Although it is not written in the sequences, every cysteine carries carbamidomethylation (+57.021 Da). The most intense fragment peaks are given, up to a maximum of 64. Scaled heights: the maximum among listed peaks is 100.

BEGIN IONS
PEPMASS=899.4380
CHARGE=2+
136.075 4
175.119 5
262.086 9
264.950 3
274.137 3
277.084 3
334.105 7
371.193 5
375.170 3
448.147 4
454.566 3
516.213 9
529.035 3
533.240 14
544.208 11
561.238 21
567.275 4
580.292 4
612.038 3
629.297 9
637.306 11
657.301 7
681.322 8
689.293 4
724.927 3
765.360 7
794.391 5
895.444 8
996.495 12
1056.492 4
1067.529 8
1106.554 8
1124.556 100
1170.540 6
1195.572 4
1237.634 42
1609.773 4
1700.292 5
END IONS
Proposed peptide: GEM(+15.99)NLIGATTLNEYQK (almost certain)
Mods: oxidation on M3
Formula: C76H124N20O28S
Mass error: -0.0 ppm
Share of listed intensity explained: 70%
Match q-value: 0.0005
Order not fixed by the main ion series: G1-M3, E13-K16
Annotated peaks:
imm Y 136.075
internal-M(+15.99)N 262.086
internal-ATT 274.137
internal-EM(+15.99) 277.084
b3 334.105
internal-M(+15.99)NL 375.170
b4 448.147
b5-NH3 544.208
b5 561.238
y4 567.275
y5 681.322
y6 794.391
y7 895.444
y8 996.495
y9 1067.529
y10-H2O 1106.554
y10 1124.556
y11 1237.634

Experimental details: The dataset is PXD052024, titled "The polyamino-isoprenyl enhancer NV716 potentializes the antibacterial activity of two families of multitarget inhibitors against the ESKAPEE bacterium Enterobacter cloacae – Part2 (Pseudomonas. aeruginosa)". The biological source of the sample is Pseudomonas aeruginosa BWHPSA046. Sample conditions: strain: PAO1; material: total cell lysate; extract: streptavidin enrichment of desthiobiotin-clicked proteins. Digestion was done with trypsin. Source instrument: Q Exactive Plus. Note that fragments of known charge are reported as if singly charged.